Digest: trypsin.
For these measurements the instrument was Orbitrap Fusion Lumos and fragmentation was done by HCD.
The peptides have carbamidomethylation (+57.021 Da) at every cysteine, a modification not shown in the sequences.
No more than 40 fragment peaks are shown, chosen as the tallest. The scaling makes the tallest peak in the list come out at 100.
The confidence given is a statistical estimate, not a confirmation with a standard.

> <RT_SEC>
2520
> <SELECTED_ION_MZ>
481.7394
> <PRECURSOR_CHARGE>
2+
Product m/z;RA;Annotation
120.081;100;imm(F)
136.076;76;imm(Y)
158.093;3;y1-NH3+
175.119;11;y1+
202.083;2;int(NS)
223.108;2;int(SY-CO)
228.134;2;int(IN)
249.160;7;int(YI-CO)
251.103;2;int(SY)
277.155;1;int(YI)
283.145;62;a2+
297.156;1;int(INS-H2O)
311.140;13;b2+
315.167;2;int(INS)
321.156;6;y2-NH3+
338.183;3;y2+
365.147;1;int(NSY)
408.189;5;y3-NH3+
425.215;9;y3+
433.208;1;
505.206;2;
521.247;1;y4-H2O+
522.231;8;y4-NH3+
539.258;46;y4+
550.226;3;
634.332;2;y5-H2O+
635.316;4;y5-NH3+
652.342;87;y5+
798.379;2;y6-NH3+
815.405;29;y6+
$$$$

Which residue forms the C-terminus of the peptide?
R, that is, arginine.

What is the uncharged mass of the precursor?
The calculation (m/z − 1.00728) × 2 returns 961.464 Da.

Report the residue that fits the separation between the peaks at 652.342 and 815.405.
Observed difference: 163.063. Matching residue: tyrosine (Y). Residue mass: 163.063.

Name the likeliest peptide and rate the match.
FYINSYR
Assignment confidence: near certain, 99%

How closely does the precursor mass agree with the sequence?
Error -1.6 ppm vs. calculated m/z 481.7402.

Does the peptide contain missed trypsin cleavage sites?
No site was missed.

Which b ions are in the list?
b2.